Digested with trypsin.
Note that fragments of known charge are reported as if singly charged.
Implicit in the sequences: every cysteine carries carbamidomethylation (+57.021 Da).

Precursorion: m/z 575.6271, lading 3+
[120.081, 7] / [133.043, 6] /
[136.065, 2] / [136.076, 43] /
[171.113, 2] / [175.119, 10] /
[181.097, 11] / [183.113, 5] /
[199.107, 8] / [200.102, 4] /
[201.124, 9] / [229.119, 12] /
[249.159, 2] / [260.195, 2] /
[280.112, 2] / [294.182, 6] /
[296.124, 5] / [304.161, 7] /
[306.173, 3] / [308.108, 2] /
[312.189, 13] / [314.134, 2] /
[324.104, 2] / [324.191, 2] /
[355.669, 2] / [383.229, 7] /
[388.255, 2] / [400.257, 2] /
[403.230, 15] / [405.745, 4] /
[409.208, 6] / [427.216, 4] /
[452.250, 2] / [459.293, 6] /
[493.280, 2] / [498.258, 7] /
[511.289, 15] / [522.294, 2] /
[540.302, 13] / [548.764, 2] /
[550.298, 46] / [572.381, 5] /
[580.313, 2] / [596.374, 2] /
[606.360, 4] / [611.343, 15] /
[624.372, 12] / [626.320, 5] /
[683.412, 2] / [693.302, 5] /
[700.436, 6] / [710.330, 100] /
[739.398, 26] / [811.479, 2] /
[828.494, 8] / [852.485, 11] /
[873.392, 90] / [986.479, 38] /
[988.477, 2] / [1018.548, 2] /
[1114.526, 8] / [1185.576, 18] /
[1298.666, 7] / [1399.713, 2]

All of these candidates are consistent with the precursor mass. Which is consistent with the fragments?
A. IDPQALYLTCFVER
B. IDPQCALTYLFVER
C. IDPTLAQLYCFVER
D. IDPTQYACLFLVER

The answer is C. b and y ions that find a matching peak: 8 for A, 6 for B, 18 for C and 7 for D.

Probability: 0.99
Fragment annotation: 120.081 -> imm(F), 133.043 -> imm(C(cam)), 136.076 -> imm(Y), 171.113 -> int. PT-CO, 175.119 -> y1, 181.097 -> int. PT-H2O, 199.107 -> int. PT, 200.102 -> int. AQ, 201.124 -> a2, 229.119 -> b2, 280.112 -> int. CF-CO, 296.124 -> int. DPT-H2O, 304.161 -> y2, 308.108 -> int. CF, 314.134 -> int. DPT, 324.104 -> int. YC, 355.669 -> y5^2, 383.229 -> int. PTLA, 403.230 -> y3, 409.208 -> b4-H2O, 427.216 -> b4, 511.289 -> int. PTLAQ, 522.294 -> b5-H2O, 540.302 -> b5, 548.764 -> y8-H2O^2, 550.298 -> y4, 611.343 -> b6, 624.372 -> int. PTLAQL, 693.302 -> y5-NH3, 710.330 -> y5, 739.398 -> b7, 852.485 -> b8, 873.392 -> y6, 986.479 -> y7, 1114.526 -> y8, 1185.576 -> y9, 1298.666 -> y10, 1399.713 -> y11